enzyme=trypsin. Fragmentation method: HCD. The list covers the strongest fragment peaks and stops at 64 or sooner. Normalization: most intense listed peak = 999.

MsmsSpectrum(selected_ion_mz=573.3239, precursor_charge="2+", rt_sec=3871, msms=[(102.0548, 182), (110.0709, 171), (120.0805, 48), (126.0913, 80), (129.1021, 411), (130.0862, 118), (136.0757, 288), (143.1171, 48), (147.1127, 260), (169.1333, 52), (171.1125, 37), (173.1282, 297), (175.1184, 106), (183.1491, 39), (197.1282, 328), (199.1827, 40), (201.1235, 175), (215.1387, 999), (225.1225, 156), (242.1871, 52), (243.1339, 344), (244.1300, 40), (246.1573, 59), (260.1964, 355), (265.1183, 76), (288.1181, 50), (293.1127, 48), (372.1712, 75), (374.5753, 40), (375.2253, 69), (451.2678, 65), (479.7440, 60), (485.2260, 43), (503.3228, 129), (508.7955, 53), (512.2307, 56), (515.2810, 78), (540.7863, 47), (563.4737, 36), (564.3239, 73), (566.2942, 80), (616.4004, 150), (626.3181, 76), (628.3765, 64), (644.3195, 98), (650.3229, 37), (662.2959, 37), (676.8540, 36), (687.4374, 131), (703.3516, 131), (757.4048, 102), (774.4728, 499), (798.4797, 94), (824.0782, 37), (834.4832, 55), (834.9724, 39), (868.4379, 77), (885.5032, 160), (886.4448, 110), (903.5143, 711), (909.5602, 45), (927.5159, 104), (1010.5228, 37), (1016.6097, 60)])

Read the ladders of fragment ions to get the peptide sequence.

The precursor is at m/z 573.3239, its charge is 2+, and its neutral mass is 1144.633 Da.

y ions read from the C-terminal end; the starting point is water plus a proton (19.018):
y1 147.1127: +128.0949 = K
y2 260.1964: +113.0837 = L/I
y3 375.2253: +115.0289 = D
y4 503.3228: +128.0975 = K
y5 616.4004: +113.0776 = L/I
y6 687.4374: +71.0370 = A
y7 774.4728: +87.0354 = S
y8 903.5143: +129.0415 = E
y9 1016.6097: +113.0954 = L/I
Remaining mass between the last y ion and MH+: 129.03 = tentatively E

Here is the b series, read from the N-terminus and starting from a proton (1.007):
b2 243.1339: +242.1266 = tentatively E + L/I, or K + N, order unknown
b3 372.1712: +129.0373 = E
b 886.4448: +514.2736 = a gap of unknown composition
MH+ less water exceeds the last b ion by 241.19, corresponding to tentatively K + L/I, order unknown

Result: {129.03}LESALKDLK, incomplete where a mass is shown. Leu and Ile weigh the same, so both are written L.

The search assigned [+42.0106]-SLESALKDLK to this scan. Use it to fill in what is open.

[+42.0106]-S weighs 129.043, for the gap of 129.03.
Total: 1144.634 Da calculated, 1144.633 Da from the precursor.

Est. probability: 99%
Ion assignments:
a2: 215.1387
y8: 903.5143
y7: 774.4728
y1-H2O: 129.1021
y2: 260.1964
b2: 243.1339
y1: 147.1127
a1: 102.0548
y8-H2O: 885.5032
b2-H2O: 225.1225
y5: 616.4004
y6: 687.4374
y4: 503.3228
y1-NH3: 130.0862
b8: 886.4448
b8-H2O: 868.4379
b3: 372.1712
precursor-H2O++: 564.3239
y3: 375.2253
y9: 1016.6097
b5-H2O: 512.2307
y9++: 508.7955
y2-H2O: 242.1871
internal ESA: 288.1181
internal KD: 244.1300